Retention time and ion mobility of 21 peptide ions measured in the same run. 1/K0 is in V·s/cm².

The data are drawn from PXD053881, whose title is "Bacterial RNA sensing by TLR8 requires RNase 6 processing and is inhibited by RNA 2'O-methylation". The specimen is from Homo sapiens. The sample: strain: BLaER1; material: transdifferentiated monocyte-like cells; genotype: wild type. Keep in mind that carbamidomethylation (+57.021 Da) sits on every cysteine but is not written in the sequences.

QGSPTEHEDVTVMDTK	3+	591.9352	20.8	0.830
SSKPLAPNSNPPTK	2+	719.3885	7.8	0.968
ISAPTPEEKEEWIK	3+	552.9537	42.1	0.820
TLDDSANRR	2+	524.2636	2.8	0.854
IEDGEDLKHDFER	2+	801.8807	30.2	1.058
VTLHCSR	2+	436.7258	4.6	0.799
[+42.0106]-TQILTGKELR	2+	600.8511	47.3	0.940
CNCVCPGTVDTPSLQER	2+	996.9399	40.8	1.136
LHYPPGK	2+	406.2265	10.4	0.765
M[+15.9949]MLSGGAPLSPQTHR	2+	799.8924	30.2	1.051
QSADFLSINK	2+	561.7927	44.1	0.876
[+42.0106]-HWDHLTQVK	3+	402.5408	29.3	0.747
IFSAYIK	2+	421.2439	39.1	0.765
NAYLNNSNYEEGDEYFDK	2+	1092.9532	54.1	1.190
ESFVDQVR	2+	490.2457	28.9	0.838
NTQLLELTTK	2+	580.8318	46.2	0.895
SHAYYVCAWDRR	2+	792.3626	26.2	1.049
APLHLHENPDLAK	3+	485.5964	18.7	0.841
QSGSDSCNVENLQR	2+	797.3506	15.4	0.985
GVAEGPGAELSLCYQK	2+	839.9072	52.7	1.054
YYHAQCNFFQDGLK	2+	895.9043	50.0	1.094